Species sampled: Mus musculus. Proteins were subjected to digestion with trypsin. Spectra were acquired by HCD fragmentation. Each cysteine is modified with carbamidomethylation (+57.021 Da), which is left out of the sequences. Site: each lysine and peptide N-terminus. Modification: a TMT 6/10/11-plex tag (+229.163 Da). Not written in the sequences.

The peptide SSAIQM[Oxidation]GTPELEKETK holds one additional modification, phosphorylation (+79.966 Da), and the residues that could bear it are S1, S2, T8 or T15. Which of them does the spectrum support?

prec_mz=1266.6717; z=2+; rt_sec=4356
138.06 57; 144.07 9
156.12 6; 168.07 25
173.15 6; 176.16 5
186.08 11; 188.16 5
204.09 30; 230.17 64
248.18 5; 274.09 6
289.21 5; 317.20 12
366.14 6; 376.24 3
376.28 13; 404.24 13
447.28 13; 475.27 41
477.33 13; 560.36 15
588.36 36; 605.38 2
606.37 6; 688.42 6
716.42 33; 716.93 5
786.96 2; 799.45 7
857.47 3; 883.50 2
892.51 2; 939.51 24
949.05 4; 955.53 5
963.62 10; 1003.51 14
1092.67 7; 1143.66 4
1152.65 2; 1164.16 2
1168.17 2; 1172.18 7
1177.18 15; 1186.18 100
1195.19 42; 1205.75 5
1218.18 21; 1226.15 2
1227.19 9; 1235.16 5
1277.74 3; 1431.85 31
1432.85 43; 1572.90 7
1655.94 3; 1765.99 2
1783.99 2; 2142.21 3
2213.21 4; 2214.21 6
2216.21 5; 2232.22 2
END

Judged by b(2) at 404.24 and b(3) at 475.27, the fit is to T8 and not to S2. b(1) at 317.20, b(2) at 404.24 and b(3) at 475.27: consistent with T8, not with S1. Localization to T8 is in line with y(2) at 477.33, y(4) at 963.62 and y(8) at 1431.85; localization to T15 is not. Site = T8; peptide = SSAIQM[Oxidation]GT[Phospho]PELEKETK.

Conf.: near certain, 99%
Peak labels: {"230.17": "cleaved tag", "289.21": "a(1)", "317.20": "b(1)", "376.24": "a(2)", "376.28": "y(1)", "404.24": "b(2)", "447.28": "a(3)", "475.27": "b(3)", "477.33": "y(2)", "560.36": "a(4)", "588.36": "b(4)", "606.37": "y(3)", "688.42": "a(5)", "716.42": "b(5)", "799.45": "b(6)-CH4SO", "955.53": "int. PELEKE", "963.62": "y(4)", "1003.51": "b(8)-H3PO4", "1092.67": "y(5)", "1205.75": "y(6)", "1431.85": "y(8)", "1432.85": "y(8) iso1"}